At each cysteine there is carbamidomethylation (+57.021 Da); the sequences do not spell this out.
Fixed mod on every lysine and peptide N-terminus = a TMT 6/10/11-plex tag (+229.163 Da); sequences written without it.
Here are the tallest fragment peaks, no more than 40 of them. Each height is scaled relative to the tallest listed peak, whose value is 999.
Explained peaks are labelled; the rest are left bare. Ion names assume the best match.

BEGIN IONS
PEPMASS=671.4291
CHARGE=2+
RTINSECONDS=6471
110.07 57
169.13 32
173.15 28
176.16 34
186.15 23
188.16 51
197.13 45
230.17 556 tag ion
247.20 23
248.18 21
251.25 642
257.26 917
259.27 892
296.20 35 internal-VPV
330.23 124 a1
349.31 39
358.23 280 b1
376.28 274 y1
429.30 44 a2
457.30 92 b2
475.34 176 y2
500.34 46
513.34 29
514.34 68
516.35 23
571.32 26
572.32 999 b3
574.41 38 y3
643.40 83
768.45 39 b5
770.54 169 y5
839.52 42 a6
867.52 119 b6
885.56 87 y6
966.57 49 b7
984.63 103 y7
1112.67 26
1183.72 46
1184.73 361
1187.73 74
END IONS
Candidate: QVDVPVVK
Match confidence: 99%
Modified residues: only the fixed ones
Elemental formula: C56[13C]8H110N12[15N]2O16
Monoisotopic mass: 1340.8433 Da
Mass error: +0.2 ppm
Intensity explained: 47%
Backbone bonds with an ion: 6 of 7
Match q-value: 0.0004
From protein: Uncharacterized protein (MGAL_10B019303, A0A8B6C9C6)
Precursor neutral mass: 1340.844 Da
Residues whose order the peaks leave open: V4-P5

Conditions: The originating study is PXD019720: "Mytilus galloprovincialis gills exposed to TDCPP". The analysed material came from Mytilus galloprovincialis. Sample details: run type: fraction series; material: gills; mixed conditions: control, solvent control (acetone) and TDCPP 10 µg/L at 7 and 28 days; extract: high pH reversed-phase peptide fraction; fraction: fraction 5. Proteolysis: trypsin. Data were collected on LTQ Orbitrap Elite.